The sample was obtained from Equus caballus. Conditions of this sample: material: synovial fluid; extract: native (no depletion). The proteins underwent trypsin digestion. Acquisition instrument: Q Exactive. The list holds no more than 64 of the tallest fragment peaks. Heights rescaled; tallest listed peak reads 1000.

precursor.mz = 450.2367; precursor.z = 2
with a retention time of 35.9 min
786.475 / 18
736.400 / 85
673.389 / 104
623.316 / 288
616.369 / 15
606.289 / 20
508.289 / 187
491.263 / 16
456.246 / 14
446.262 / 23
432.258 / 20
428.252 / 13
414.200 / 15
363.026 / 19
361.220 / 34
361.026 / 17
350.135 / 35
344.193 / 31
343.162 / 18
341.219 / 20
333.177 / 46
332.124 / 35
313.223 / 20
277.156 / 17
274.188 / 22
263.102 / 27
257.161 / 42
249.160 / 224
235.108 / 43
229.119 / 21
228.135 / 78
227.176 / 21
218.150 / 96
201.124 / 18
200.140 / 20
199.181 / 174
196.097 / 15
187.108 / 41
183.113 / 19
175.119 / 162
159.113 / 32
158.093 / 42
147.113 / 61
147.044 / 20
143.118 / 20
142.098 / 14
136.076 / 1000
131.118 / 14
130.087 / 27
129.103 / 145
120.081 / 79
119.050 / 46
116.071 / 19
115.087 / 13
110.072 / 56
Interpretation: YLDFSVR
Conf.: 99%
Alternatives: nothing close
Precursor error: +4.4 ppm
Residues whose order the peaks leave open: none
Fragment assignments:
786.475 / 18 ?
736.400 / 85 y6+
673.389 / 104 ?
623.316 / 288 y5+
616.369 / 15 ?
606.289 / 20 y5-NH3+
508.289 / 187 y4+
491.263 / 16 y4-NH3+
456.246 / 14 ?
446.262 / 23 ?
432.258 / 20 ?
428.252 / 13 ?
414.200 / 15 ?
363.026 / 19 ?
361.220 / 34 y3+
361.026 / 17 ?
350.135 / 35 internal DFS
344.193 / 31 y3-NH3+
343.162 / 18 ?
341.219 / 20 ?
333.177 / 46 ?
332.124 / 35 internal DFS-H2O
313.223 / 20 ?
277.156 / 17 b2+
274.188 / 22 y2+
263.102 / 27 internal DF
257.161 / 42 y2-NH3+
249.160 / 224 a2+
235.108 / 43 internal FS
229.119 / 21 internal LD
228.135 / 78 ?
227.176 / 21 ?
218.150 / 96 ?
201.124 / 18 internal LD-CO
200.140 / 20 ?
199.181 / 174 ?
196.097 / 15 ?
187.108 / 41 internal SV
183.113 / 19 ?
175.119 / 162 y1+
159.113 / 32 internal SV-CO
158.093 / 42 y1-NH3+
147.113 / 61 ?
147.044 / 20 ?
143.118 / 20 ?
142.098 / 14 ?
136.076 / 1000 immonium Y
131.118 / 14 ?
130.087 / 27 ?
129.103 / 145 ?
120.081 / 79 immonium F
119.050 / 46 ?
116.071 / 19 ?
115.087 / 13 ?
110.072 / 56 ?